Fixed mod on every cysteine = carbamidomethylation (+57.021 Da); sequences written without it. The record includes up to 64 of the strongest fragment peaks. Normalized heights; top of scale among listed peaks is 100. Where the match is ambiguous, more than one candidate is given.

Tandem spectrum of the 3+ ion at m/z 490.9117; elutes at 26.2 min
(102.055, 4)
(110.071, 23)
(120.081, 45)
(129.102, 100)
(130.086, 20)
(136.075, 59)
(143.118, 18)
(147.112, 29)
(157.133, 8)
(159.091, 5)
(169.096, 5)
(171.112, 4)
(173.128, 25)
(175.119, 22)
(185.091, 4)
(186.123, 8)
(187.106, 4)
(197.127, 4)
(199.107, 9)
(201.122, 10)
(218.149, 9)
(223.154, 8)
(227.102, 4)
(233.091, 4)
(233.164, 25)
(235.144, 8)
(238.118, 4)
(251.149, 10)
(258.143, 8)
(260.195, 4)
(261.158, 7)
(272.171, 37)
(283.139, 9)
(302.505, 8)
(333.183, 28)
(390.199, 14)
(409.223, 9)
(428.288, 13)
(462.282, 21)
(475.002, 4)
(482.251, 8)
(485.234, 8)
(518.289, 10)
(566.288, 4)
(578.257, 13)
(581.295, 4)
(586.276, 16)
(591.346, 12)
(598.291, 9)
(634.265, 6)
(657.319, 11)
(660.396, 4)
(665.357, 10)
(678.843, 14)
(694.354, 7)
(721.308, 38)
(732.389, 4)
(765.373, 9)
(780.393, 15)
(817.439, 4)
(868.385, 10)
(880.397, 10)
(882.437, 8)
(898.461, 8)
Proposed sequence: NGKYDLDFKNEK (99%)
Modifications: none
Molecular formula: C65H99N17O22
Error: -1.2 ppm
Neutral mass: 1469.713 Da
Stretches of unproven order: G2-K3, Y4-D5
Assigned peaks: imm E at 102.055, imm F at 120.081, y1-H2O at 129.102, y1-NH3 at 130.086, imm Y at 136.075, y1 at 147.112, y2-H2O at 258.143, a3 at 272.171, b3-NH3 at 283.139, y5(2+) at 333.183, y3 at 390.199, parent-NH3(3+) at 485.234, y4 at 518.289, b5 at 578.257, y9(2+) at 586.276, b10(2+) at 598.291, y5 at 665.357, y11(2+) at 678.843, y6 at 780.393

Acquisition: The sample derives from Nasonia vitripennis. The digest was prepared with trypsin. Acquired on Q Exactive HF.